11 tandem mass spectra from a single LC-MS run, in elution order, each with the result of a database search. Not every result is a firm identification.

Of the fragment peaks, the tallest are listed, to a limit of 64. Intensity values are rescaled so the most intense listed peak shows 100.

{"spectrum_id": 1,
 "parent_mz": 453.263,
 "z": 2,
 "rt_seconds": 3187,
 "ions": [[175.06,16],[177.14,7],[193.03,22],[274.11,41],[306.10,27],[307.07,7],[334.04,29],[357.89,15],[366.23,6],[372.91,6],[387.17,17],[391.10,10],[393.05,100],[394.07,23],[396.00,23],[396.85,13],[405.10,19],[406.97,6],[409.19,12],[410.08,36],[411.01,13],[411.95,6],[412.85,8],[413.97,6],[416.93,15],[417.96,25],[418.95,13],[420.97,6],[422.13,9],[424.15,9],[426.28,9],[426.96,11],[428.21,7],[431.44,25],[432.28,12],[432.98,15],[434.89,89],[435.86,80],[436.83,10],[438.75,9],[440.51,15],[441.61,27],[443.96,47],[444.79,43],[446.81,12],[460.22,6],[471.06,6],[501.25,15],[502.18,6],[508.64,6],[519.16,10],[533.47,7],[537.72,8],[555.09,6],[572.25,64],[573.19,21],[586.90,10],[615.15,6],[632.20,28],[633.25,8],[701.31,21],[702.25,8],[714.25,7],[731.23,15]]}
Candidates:
* [Carbamidomethyl]-YLANIVR: medium, 70%
Measured neutral mass: 904.511 Da
Fragment matches: 175.06 = y1; 193.03 = a1; 274.11 = y2; 306.10 = a2; 334.04 = b2; 387.17 = y3; 405.10 = b3; 443.96 = precursor-H2O++; 501.25 = y4; 519.16 = b4; 572.25 = y5; 573.19 = y5 isotope; 615.15 = b5-NH3; 632.20 = b5; 633.25 = b5 isotope; 714.25 = b6-NH3; 731.23 = b6

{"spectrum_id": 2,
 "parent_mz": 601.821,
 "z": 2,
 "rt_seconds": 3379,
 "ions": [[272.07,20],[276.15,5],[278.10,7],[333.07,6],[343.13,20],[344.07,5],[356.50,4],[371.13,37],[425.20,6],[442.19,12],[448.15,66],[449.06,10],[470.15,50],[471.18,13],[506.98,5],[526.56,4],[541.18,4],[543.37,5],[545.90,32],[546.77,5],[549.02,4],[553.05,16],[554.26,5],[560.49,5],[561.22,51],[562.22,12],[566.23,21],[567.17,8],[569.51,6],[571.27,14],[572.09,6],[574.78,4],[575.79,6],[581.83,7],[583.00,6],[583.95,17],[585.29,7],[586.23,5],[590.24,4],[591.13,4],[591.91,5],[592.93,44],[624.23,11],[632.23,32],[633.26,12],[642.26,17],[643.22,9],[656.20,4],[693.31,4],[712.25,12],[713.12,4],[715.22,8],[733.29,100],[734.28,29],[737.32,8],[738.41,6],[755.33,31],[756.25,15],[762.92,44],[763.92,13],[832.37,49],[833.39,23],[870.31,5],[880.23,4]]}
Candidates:
* VGDVVTALN[Deamidated]GTR: high, 99%
PTMs: deamidation on N9
Monoisotopic mass: 1201.6303 Da
Measured neutral mass: 1201.627 Da
Fragment matches: 272.07 = b3; 276.15 = y2; 333.07 = y3; 343.13 = a4; 371.13 = b4; 442.19 = a5; 448.15 = y4; 449.06 = y4 isotope; 470.15 = b5; 471.18 = b5 isotope; 561.22 = y5; 562.22 = y5 isotope; 571.27 = b6; 572.09 = b6 isotope; 592.93 = precursor-H2O++; 624.23 = b7-H2O; 632.23 = y6; 633.26 = y6 isotope; 642.26 = b7; 643.22 = b7 isotope; 733.29 = y7; 734.28 = y7 isotope; 737.32 = b8-H2O; 755.33 = b8; 756.25 = b8 isotope; 832.37 = y8; 833.39 = y8 isotope; 870.31 = b9

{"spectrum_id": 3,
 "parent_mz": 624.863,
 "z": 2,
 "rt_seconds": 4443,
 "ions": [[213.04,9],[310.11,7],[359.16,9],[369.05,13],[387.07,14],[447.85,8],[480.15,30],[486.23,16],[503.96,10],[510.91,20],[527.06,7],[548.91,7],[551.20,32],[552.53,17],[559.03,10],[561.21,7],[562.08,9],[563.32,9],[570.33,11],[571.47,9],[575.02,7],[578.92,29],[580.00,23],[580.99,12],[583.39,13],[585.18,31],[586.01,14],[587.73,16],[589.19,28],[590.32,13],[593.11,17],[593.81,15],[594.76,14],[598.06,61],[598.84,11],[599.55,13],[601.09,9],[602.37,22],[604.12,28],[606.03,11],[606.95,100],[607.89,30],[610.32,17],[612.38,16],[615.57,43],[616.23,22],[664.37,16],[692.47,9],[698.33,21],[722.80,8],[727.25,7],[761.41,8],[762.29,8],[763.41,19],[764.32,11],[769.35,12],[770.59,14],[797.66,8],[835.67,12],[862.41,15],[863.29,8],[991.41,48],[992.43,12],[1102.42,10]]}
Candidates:
* [Carbamidomethyl]-VTEVVLAAVYK: medium, 70%
Measured neutral mass: 1247.711 Da
Fragment matches: 310.11 = y2; 359.16 = a3; 369.05 = b3-H2O; 387.07 = b3; 480.15 = y4; 486.23 = b4; 551.20 = y5; 585.18 = b5; 586.01 = b5 isotope; 615.57 = precursor-H2O++; 664.37 = y6; 698.33 = b6; 763.41 = y7; 764.32 = y7 isotope; 769.35 = b7; 862.41 = y8; 863.29 = y8 isotope; 991.41 = y9; 992.43 = y9 isotope; 1102.42 = b10

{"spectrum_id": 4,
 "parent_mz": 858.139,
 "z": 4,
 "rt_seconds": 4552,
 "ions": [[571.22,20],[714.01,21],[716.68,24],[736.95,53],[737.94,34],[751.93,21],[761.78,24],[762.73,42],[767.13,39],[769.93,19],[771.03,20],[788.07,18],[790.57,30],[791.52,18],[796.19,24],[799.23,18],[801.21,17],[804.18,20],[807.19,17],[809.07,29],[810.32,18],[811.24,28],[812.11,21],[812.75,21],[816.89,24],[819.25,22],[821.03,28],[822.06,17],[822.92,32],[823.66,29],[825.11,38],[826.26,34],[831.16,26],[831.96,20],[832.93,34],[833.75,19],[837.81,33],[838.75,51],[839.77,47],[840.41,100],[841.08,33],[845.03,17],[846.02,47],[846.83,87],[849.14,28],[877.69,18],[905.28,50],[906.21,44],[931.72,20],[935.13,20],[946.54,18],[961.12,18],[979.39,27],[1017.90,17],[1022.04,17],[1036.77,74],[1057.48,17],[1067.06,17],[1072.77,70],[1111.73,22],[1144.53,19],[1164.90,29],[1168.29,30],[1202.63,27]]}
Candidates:
* ITFNVNHTVDSEDFGDDVQQEKQEFAEMR via the M+1 peak: fairly high, 90%
PTMs: none
Monoisotopic mass: 3427.5263 Da
Measured neutral mass: 3428.527 Da (M+1 peak)
Fragment matches: 736.95 = b13++; 838.75 = b15++; 905.28 = y15++; 1036.77 = y17++; 1144.53 = y19++

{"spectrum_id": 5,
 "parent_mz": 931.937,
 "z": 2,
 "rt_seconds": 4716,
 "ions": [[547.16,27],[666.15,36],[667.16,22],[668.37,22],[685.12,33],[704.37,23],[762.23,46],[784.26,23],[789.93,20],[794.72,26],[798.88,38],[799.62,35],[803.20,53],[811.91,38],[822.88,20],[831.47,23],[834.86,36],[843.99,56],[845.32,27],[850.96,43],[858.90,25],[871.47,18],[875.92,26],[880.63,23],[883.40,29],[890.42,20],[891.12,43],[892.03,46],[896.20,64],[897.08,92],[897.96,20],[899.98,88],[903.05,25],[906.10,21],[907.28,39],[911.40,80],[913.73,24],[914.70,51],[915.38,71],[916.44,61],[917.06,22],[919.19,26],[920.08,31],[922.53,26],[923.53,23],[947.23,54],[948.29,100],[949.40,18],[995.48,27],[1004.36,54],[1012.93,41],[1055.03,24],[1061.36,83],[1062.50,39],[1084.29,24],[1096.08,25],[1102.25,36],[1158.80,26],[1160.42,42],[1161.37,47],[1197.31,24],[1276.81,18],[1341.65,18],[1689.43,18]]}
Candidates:
* GEWSSGVVLGESQN[Deamidated]WAR: medium, 75%
* GEWSSGVVLGESQ[Deamidated]NWAR: very low, 10%
Too few site-determining ions to place the modification firmly.
Measured neutral mass: 1861.859 Da
Fragment matches, assuming the first: 547.16 = y4 or b5; 685.12 = b7-H2O; 762.23 = y6; 784.26 = b8-H2O; 915.38 = b9; 948.29 = y8; 949.40 = y8 isotope; 1061.36 = y9; 1062.50 = y9 isotope; 1160.42 = y10

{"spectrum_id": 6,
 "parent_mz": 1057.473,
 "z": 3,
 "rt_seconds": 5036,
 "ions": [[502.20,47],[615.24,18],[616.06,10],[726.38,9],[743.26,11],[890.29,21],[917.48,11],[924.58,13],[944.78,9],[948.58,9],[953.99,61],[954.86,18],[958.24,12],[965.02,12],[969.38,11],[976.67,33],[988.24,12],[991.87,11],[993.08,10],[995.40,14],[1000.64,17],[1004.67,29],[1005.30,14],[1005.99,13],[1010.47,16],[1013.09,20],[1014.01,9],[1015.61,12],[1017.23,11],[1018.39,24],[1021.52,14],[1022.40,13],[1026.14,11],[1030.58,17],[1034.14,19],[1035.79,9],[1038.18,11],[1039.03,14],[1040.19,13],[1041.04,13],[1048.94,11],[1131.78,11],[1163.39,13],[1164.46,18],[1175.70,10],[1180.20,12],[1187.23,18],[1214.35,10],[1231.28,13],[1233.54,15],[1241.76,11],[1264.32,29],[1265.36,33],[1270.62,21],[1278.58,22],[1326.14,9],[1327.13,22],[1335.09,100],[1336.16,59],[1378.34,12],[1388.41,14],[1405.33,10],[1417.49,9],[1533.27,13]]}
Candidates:
* IQELC[Carbamidomethyl]TC[Carbamidomethyl]EETPYNTGDQIQFQLPN[Deamidated]DR: fairly high, 85%
PTMs: carbamidomethylation on C5, carbamidomethylation on C7 and deamidation on N24
Monoisotopic mass: 3169.3968 Da
Measured neutral mass: 3169.397 Da
Fragment matches: 502.20 = y4; 615.24 = y5; 743.26 = y6; 890.29 = y7; 953.99 = y16++; 1004.67 = y17++; 1017.23 = b8-NH3; 1018.39 = y8; 1034.14 = b8; 1163.39 = b9; 1214.35 = b20++; 1264.32 = b10 or y21++; 1278.58 = b21++; 1326.14 = b22-H2O++; 1335.09 = b22++

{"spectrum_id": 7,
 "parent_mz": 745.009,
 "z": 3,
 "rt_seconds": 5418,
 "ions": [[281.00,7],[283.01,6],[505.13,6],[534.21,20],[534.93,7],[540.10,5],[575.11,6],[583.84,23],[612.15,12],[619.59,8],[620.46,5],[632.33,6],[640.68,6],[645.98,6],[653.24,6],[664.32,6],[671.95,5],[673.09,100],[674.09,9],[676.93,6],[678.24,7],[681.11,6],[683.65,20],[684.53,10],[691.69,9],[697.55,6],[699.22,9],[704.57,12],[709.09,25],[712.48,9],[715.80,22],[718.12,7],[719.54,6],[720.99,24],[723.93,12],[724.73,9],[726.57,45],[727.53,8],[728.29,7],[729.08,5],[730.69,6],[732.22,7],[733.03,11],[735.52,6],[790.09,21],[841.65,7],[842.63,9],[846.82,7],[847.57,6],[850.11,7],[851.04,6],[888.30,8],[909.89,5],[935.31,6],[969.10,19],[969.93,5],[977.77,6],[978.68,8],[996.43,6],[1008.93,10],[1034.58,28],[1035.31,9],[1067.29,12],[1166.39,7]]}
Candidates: no confident match
Measured neutral mass: 2232.005 Da

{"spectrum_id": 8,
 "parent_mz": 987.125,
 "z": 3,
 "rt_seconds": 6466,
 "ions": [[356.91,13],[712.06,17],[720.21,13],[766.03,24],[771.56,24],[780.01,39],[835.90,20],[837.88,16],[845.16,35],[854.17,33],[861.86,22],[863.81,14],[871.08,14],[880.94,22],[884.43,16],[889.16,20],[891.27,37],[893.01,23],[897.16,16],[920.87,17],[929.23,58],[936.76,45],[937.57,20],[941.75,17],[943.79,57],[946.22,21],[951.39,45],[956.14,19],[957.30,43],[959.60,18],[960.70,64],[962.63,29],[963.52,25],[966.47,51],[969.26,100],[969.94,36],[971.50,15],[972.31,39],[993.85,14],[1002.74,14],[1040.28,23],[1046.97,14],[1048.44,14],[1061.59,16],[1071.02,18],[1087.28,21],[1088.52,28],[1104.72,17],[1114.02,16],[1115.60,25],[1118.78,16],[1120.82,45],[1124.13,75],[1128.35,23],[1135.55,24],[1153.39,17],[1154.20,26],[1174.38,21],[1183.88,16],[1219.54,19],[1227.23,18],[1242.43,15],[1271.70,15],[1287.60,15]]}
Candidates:
* SYNDSNC[Carbamidomethyl]C[Carbamidomethyl]SPLIFILSPGSDPMSGLVK via the M+1 peak: low, 60%
Measured neutral mass: 2958.353 Da (M+1 peak)
Fragment matches: 780.01 = b13++; 893.01 = b15++; 1088.52 = b9; 1154.20 = b21-H2O++; 1219.54 = b22-H2O++; 1287.60 = y13

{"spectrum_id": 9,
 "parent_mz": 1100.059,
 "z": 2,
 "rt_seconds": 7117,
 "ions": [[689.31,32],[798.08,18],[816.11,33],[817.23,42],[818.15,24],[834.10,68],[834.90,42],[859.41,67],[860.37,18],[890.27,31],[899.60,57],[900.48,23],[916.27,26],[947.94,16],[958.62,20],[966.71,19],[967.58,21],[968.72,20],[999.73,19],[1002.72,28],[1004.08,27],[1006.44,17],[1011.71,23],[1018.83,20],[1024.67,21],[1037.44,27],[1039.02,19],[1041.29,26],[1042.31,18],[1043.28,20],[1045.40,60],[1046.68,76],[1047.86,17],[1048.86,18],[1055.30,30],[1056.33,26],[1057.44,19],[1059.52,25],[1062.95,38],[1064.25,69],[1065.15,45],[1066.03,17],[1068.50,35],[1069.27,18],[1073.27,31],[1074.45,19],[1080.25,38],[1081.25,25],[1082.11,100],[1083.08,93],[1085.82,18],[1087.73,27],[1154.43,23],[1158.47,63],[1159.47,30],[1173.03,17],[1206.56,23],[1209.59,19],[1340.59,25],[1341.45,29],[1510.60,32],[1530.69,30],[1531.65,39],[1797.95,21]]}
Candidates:
* [Carbamidomethyl]-DTGAPAVSDGILWGLASWGLR: low, 40%
Measured neutral mass: 2198.103 Da
Fragment matches: 689.31 = y6; 859.41 = y8; 860.37 = y8 isotope; 899.60 = y17++; 1041.29 = b11; 1042.31 = b11 isotope; 1045.40 = y9; 1154.43 = b12; 1158.47 = y10; 1159.47 = y10 isotope; 1340.59 = b13; 1510.60 = b15; 1530.69 = y14; 1797.95 = y17

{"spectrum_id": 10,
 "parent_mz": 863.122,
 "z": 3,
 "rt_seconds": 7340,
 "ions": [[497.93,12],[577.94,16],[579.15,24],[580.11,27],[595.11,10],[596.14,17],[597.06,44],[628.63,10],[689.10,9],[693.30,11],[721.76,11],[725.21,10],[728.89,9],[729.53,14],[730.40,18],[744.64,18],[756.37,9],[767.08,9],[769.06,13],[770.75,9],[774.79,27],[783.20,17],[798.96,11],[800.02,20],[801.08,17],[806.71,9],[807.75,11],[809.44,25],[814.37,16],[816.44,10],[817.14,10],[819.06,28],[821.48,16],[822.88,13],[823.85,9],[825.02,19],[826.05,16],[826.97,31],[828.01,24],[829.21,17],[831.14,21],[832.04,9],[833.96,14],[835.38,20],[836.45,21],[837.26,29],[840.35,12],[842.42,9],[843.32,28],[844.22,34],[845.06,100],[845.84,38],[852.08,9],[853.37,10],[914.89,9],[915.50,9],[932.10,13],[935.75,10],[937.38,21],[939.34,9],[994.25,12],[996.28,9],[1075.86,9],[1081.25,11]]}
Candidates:
* LVGDILLLTGFLSYSGPFNQEFR via the M+1 peak: medium, 75%
Measured neutral mass: 2586.344 Da (M+1 peak)
Fragment matches: 579.15 = y4; 693.30 = y5; 825.02 = y14++; 840.35 = y6; 932.10 = y16++; 937.38 = y7; 994.25 = y8; 1081.25 = y9

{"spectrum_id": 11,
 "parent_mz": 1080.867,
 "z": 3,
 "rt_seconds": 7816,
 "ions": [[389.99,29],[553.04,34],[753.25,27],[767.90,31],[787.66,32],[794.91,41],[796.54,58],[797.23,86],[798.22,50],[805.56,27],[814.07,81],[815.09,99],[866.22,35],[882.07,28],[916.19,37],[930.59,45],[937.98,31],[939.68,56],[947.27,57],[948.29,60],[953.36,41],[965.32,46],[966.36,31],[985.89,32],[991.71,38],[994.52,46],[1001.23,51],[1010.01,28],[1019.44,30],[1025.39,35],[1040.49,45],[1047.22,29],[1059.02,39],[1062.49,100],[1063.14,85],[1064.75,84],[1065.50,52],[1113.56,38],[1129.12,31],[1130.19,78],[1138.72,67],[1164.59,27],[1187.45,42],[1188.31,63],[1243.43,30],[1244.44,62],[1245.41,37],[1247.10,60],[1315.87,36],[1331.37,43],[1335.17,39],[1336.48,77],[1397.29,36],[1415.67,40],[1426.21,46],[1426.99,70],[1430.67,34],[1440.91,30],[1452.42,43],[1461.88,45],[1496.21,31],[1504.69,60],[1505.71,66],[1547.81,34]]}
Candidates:
* MTQIMFETFN[Deamidated]SPAMYVAIQAVLSLYASGR: low, 40%
* MTQ[Deamidated]IMFETFNSPAMYVAIQAVLSLYASGR: very low, 25%
* MTQIMFETFNSPAMYVAIQAVLSLYASGR via the M+1 peak: very low, 10%
Measured neutral mass: 3239.579 Da
Fragment matches, assuming the first: 389.99 = y4; 553.04 = y5; 753.25 = y7; 805.56 = y15++; 947.27 = b16++; 965.32 = y9 or b8-NH3; 1130.19 = y21++; 1138.72 = b20++; 1164.59 = y11; 1188.31 = b21++; 1244.44 = b10 or b22++; 1331.37 = b11; 1426.21 = b25++; 1440.91 = y26++; 1461.88 = b26++; 1504.69 = y27++; 1505.71 = b27++

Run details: The specimen is from Pieris rapae rapae. Recorded for this sample: health: wild-caught adult male. Digest: trypsin. Mass spectrometer Orbitrap Fusion Lumos, fragmentation CID. Low-resolution MS/MS; allow 0.5 m/z on fragment masses.